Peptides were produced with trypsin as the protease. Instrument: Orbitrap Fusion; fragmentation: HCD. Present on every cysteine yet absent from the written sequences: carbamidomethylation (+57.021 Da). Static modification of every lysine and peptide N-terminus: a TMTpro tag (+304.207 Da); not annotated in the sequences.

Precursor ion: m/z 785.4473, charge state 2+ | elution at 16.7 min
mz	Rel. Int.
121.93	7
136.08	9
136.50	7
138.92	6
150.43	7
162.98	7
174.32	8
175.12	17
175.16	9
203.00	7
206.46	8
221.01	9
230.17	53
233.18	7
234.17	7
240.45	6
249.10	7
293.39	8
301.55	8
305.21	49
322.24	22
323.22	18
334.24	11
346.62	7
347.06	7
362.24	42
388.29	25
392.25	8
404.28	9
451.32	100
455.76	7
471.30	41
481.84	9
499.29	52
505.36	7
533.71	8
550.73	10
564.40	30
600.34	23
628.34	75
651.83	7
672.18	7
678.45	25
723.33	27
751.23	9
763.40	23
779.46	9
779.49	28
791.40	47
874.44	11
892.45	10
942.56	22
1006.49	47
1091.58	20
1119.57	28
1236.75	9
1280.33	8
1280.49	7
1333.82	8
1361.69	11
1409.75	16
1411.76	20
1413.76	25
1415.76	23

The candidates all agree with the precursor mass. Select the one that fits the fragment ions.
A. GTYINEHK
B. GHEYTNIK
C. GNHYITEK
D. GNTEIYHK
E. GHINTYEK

Answer: B
For the b and y ions, the match counts are 3 for A, 12 for B, 3 for C, 3 for D and 4 for E.

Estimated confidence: 99%
Ion assignments:
136.08  imm. Y
305.21  tag ion
334.24  a1
362.24  b1
451.32  y1
471.30  a2
499.29  b2
564.40  y2
600.34  a3
628.34  b3
678.45  y3
763.40  a4
779.49  y4
791.40  b4
874.44  b5-18
892.45  b5
942.56  y5
1006.49  b6
1091.58  a7
1119.57  b7